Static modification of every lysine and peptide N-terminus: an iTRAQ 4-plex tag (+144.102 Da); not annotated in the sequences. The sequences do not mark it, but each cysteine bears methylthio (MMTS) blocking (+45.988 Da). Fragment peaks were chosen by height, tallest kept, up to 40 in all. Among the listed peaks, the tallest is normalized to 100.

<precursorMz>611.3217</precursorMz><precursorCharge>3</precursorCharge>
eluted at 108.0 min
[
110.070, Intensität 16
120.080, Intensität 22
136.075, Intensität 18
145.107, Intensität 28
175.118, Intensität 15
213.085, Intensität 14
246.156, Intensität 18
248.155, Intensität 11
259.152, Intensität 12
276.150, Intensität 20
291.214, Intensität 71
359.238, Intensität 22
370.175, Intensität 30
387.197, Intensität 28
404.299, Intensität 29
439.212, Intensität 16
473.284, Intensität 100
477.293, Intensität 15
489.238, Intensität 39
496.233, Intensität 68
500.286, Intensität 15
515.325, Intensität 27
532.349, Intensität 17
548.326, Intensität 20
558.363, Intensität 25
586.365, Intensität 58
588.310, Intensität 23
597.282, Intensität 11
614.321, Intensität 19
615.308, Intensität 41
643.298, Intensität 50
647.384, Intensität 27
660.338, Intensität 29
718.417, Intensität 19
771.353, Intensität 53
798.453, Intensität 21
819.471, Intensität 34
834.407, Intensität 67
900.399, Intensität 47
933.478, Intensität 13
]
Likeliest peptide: TINIPDTVGYNLPDR (99%)
Chemical formula: C78[13C]3H130N21[15N]O26
Calculated mass: 1830.9598 Da
Matched intensity: 37%
Cleavages seen: 11 of 14
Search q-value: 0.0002
Taxon: Acidithiobacillus ferrooxidans
Observed mass: 1830.943 Da
Residues whose order the peaks leave open: P5-D6, G9-Y10, P13-D14
Assignments:
Imm-Y: 136.075
tag ion: 145.107
y_1: 175.118
b_1: 246.156
b_2: 359.238
y_3-NH3: 370.175
y_3: 387.197
b_3: 473.284
y_4: 500.286
b_4: 586.365
y_5: 614.321
b_6: 798.453
y_7: 834.407
y_8: 933.478
Apparently also in the isolation window: MYGFQEITADQLK, charge 3, m/z 611.32; its peaks: y_1 291.214, y_2 404.299, b_2 439.212, b_3 496.233, b_4 643.298, y_4 647.384, y_5 718.417, b_5 771.353, y_6 819.471, b_6 900.399

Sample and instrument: This sample is of Acidithiobacillus ferrooxidans ATCC 53993 origin. Conditions of this sample: strain: ATCC 53993; material: cells; itraq mix: control (114), adapted to 100 mM CdSO4 (115), 60 min shock in 75 mM CdSO4 (116). Protease for the digest: trypsin. MS instrument: TripleTOF 5600.